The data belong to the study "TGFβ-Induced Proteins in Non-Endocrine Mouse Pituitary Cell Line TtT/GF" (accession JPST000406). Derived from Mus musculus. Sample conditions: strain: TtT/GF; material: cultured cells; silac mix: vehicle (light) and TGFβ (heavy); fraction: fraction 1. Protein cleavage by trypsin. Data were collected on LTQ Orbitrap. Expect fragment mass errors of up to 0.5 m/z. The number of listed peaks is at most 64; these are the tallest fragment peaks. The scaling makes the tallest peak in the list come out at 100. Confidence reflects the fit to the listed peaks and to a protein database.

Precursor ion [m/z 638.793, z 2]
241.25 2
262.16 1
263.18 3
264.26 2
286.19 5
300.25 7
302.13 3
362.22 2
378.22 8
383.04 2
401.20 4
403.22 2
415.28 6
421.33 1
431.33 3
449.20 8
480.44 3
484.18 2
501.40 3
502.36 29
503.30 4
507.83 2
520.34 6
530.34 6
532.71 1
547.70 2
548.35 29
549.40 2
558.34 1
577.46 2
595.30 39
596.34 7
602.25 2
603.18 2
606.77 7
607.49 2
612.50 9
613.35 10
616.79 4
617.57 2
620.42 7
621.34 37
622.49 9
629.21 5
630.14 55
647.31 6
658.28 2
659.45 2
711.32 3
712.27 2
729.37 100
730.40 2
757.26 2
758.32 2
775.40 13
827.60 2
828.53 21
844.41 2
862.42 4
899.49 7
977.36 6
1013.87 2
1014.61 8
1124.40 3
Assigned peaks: 300.25: y2 +M(+15.99)K(+6.02), 415.28: y3 +D, 502.36: y4 +S, 729.37: y6 +VQ, 828.53: y7 +V, 899.49: y8 +A, 1014.61: y9 +D, 263.18: b2 +FD, 378.22: b3 +D, 449.20: b4 +A, 548.35: b5 +V, 647.31: b6 +V, 775.40: b7 +Q, 862.42: b8 +S, 977.36: b9 +D, 1124.40: b10 +M(+15.99), 613.35: y5-NH3, 711.32: y6-H2O, 431.33: b4-H2O, 530.34: b5-H2O, 520.34: a5, 630.14: p-H2O++, 503.30: y4 iso1, 549.40: b5 iso1, 712.27: y6-H2O iso1, 730.40: y6 iso1
Peptide call: FDDAVVQSDM(+15.99)K(+6.02) [99%]
PTMs: oxidation on M10 and a heavy SILAC label on K11
Molecular formula: C47[13C]6H83N13O21S
Bond coverage: 9 of 10
Source protein: Heat shock cognate 71 kDa protein (Hspa8, P63017)
Position in protein: 78-88
Order not fixed by the main ion series: F1-D2